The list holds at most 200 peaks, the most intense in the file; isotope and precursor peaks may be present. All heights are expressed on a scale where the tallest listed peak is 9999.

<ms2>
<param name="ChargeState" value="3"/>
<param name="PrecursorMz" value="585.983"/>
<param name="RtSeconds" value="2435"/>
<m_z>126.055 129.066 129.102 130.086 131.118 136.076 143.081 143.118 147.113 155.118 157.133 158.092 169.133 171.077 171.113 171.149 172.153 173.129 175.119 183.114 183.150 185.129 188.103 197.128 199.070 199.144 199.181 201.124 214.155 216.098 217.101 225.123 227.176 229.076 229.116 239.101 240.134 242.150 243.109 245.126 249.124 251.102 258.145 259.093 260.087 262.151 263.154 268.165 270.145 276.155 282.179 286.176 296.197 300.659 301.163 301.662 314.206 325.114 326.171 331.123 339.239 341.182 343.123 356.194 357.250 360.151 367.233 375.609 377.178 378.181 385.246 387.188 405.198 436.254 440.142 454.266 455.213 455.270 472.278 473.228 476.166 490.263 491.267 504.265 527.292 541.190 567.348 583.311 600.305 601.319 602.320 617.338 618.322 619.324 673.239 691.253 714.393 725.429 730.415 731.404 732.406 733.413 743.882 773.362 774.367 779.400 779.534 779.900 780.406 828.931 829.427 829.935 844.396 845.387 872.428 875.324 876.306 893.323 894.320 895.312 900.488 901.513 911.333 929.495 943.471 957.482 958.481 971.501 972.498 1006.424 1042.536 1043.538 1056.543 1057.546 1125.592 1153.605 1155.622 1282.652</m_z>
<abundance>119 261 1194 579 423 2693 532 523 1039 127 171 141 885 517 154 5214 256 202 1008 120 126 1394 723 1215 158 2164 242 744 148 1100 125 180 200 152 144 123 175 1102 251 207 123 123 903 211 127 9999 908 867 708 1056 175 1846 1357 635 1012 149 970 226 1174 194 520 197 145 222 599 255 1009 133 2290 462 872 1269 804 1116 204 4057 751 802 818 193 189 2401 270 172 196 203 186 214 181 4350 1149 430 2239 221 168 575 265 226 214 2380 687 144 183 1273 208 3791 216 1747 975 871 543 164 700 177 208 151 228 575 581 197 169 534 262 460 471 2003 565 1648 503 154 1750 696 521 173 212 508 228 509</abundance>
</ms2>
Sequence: VVALRADMDALPVEEK, 0.99
Molecular formula: C76H130N20O25S
Theoretical neutral mass: 1754.9237 Da
Matched intensity: 36%
Backbone bonds with an ion: 11 of 15
Source protein: N-acyl-L-amino acid amidohydrolase (CCNA_02540, A0A0H3C9C6)
Protein positions: 96-111
Organism: Caulobacter vibrioides
Order not shown by the fragments: L4-D7, M8-D9
What each peak is:
129.10 → y1-H2O
130.09 → y1-NH3
147.11 → y1
171.15 → a2
172.15 → a2 isotope
199.14 → b2
258.15 → y2-H2O
276.16 → y2
282.18 → internal ALP
301.16 → y5 2+
301.66 → y5 2+ isotope
326.17 → internal PVE
387.19 → y3-H2O
405.20 → y3
455.21 → internal PVEE
504.27 → y4
583.31 → y5-H2O
601.32 → y5
602.32 → y5 isotope
618.32 → b12-NH3 2+
725.43 → b7
743.88 → y13 2+
779.40 → y14 2+
779.90 → y14 2+ isotope
780.41 → y14 2+ 2nd isotope
828.93 → y15 2+
829.43 → y15 2+ isotope
829.94 → y15 2+ 2nd isotope
971.50 → b9
972.50 → b9 isotope
1042.54 → b10
1043.54 → b10 isotope
1155.62 → b11

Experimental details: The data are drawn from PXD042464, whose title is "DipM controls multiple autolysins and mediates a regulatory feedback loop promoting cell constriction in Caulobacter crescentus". Taxonomy: Caulobacter vibrioides. Conditions of this sample: strain: NA1000 derivative; material: cells; extract: anti-FLAG co-immunoprecipitation after formaldehyde crosslinking. Digest: trypsin. Acquired on Q Exactive Plus with HCD.